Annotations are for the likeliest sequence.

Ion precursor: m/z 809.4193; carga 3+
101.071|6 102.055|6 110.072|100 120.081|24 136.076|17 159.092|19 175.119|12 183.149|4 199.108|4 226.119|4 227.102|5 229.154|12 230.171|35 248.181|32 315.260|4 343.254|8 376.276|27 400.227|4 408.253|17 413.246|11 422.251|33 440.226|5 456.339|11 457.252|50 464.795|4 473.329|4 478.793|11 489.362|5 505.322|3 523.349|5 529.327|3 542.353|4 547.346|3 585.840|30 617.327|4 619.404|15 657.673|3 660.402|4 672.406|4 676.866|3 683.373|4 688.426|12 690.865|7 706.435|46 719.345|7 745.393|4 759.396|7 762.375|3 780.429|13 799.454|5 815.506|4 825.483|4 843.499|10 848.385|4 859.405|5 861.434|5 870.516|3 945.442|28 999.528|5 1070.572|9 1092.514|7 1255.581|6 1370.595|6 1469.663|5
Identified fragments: 175.119 -> y1 | 400.227 -> y3 | 457.252 -> y4 | 719.345 -> y6 | 848.385 -> y7 | 945.442 -> y8 | 1092.514 -> y9 | 1255.581 -> y10 | 1370.595 -> y11 | 1469.663 -> y12 | 343.254 -> b1 | 456.339 -> b2 | 619.404 -> b3 | 706.435 -> b4 | 843.499 -> b5 | 422.251 -> b5++ | 478.793 -> b6++ | 585.840 -> b8++ | 440.226 -> y4-NH3 | 688.426 -> b4-H2O | 825.483 -> b5-H2O | 413.246 -> b5-H2O++ | 780.429 -> b11-H2O++ | 315.260 -> a1 | 199.108 -> int(PE-CO) | 226.119 -> int(PQ) | 227.102 -> int(PE) | 101.071 -> Imm-Q | 102.055 -> Imm-E | 110.072 -> Imm-H | 120.081 -> Imm-F | 136.076 -> Imm-Y | 230.171 -> cleaved tag
Proposed peptides:
1. [TMT6plex]-ILYSHLVDYFPEFDGPQR with an M+1 precursor, very likely
Chemical formula: C112[13C]4H166N25[15N]O31 | Theoretical neutral mass: 2424.2317 Da | Intensity explained: 71% | Cleavages seen: 15 of 17 | Precursor neutral mass: 2425.236 Da (M+1 peak) | Order not fixed by the main ion series: F13-D14, P16-Q17
Looks chimeric with: [TMT6plex]-QLAQEAEAWLNYPC[Carbamidomethyl]FK[TMT6plex] (3+, m/z 809.42): 376.276 -> y1 | 542.353 -> b3 | 683.373 -> y3 | 799.454 -> b5 | 999.528 -> b7 | 1070.572 -> b8

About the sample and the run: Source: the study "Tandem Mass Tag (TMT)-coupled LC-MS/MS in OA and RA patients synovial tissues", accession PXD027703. Material from Homo sapiens was analysed. Protease for the digest: trypsin. Spectra were acquired by HCD fragmentation; the instrument was Q Exactive.